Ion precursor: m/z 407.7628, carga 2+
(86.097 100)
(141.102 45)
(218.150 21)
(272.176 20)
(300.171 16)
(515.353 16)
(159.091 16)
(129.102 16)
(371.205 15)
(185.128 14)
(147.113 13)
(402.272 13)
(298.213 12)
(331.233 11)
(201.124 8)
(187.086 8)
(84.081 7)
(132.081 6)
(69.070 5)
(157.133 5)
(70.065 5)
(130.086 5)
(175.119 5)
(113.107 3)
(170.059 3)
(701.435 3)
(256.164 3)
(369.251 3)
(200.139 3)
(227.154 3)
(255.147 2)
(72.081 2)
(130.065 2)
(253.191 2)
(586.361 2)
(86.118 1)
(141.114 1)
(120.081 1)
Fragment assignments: 147.113 (y1); 218.150 (y2); 331.233 (y3); 402.272 (y4); 515.353 (y5); 701.435 (y6); 300.171 (b2); 129.102 (y1-H2O); 130.086 (y1-NH3); 200.139 (y2-H2O); 201.124 (y2-NH3); 272.176 (a2); 157.133 (internal LA-CO); 185.128 (internal LA); 256.164 (internal ALA); 298.213 (internal LAL); 369.251 (internal LALA); 371.205 (internal WLA); 84.081 (imm K-NH3); 86.097 (imm L/I); 159.091 (imm W)
Potential peptides:
#1 IWLALAK [0.99]
Mods: none; Chemical formula: C41H67N9O8; Precursor error: -0.3 ppm; Explained intensity: 77%; Bond coverage: 6 of 6; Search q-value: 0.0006; Neutral mass: 813.511 Da

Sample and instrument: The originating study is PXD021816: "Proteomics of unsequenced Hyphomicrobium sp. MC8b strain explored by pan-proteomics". Source organism: Hyphomicrobium sp. MC8b. Enzyme: trypsin. Spectra from Q Exactive HF.